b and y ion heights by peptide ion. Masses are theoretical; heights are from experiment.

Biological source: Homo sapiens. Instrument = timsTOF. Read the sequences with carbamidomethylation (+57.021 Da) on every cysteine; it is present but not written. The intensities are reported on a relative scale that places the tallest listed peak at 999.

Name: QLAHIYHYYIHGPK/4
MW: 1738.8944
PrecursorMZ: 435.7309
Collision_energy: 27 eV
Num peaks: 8
301.1870 581 y3
432.2298 361 b7^2
438.2459 510 y4
507.7614 836 y8^2
551.3300 326 y5
589.2931 376 y9^2
714.3933 999 y6
877.4567 333 y7

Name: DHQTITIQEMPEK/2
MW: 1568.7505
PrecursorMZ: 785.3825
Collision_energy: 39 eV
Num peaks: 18
253.0931 221 b2
373.2082 638 y3
381.1517 309 b3
482.1994 999 b4
504.2487 270 y4
595.2834 586 b5
633.2913 283 y5
696.3311 465 b6
761.3498 199 y6
809.4152 189 b7
874.4339 192 y7
937.4738 85 b8
975.4816 234 y8
1066.5164 172 b9
1088.5657 257 y9
1189.6133 195 y10
1197.5569 319 b10
1317.6719 91 y11

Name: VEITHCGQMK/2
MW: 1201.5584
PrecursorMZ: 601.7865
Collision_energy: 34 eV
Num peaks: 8
278.1533 845 y2
443.2500 999 b4
463.2333 527 y4
623.2640 692 y5
760.3229 527 y6
861.3705 538 y7
974.4547 758 y8
1103.4972 252 y9

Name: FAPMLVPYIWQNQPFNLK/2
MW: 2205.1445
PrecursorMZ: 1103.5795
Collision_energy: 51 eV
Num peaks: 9
316.1656 813 b3
447.2061 999 b4
560.2901 697 b5
618.3610 837 y5
659.3585 801 b6
988.5211 755 y8
1032.5587 314 b9
1287.6844 372 y10
1547.8005 360 y12

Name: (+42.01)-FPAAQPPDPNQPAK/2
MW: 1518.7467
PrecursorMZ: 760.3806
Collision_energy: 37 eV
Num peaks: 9
429.2133 376 b4
557.2719 999 b5
654.3246 431 b6
866.4043 760 b8
866.4366 477 y8
963.4570 532 b9
963.4894 980 y9
1091.5480 422 y10
1162.5851 422 y11

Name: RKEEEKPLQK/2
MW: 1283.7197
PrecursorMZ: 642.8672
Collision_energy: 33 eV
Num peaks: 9
275.1714 572 y2
485.3082 786 y4
672.3311 427 b5
742.4457 999 y6
800.4261 786 b6
897.4789 213 b7
1010.5629 475 b8
1128.6259 504 y9
1138.6215 223 b9